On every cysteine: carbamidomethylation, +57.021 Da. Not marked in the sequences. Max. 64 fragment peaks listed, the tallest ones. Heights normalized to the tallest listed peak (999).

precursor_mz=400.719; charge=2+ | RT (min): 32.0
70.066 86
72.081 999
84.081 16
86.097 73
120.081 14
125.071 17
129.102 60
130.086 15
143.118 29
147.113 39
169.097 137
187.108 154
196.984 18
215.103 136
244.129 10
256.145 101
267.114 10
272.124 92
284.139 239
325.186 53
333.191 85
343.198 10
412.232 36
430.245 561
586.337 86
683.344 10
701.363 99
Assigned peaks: 72.081 imm V, 430.245 y(3), 284.139 PW internal, 187.108 a(2), 215.103 b(2), 256.145 PW-28 internal, 701.363 y(6), 272.124 b(3), 70.066 imm P, 586.337 y(5), 333.191 y(2), 129.102 y(1)-18, 147.113 y(1), 412.232 y(3)-18, 84.081 imm K-17, 130.086 y(1)-17, 244.129 a(3), 683.344 y(6)-18
Proposed peptide: VDGVPWK (very strong)
PTMs: none; Chemical formula: C38H57N9O10; Matched intensity: 89%; Bonds covered: 6 of 6; From protein: Uncharacterized protein (SMACR_00110, A0A8S8ZVM6); Species: Sordaria macrospora; Order taken from the database: none

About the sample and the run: Sample from Sordaria macrospora. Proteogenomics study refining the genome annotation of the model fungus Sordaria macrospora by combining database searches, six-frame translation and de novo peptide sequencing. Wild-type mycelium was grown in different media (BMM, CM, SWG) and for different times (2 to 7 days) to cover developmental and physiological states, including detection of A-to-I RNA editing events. Recorded for this sample: strain: R19027 (wild type); genotype: wild type; genome: PRJNA391581; material: mycelium; time: 7 days; medium: BMM liquid medium; method: trypsin digestion, pH 8. Enzyme used for proteolysis: trypsin.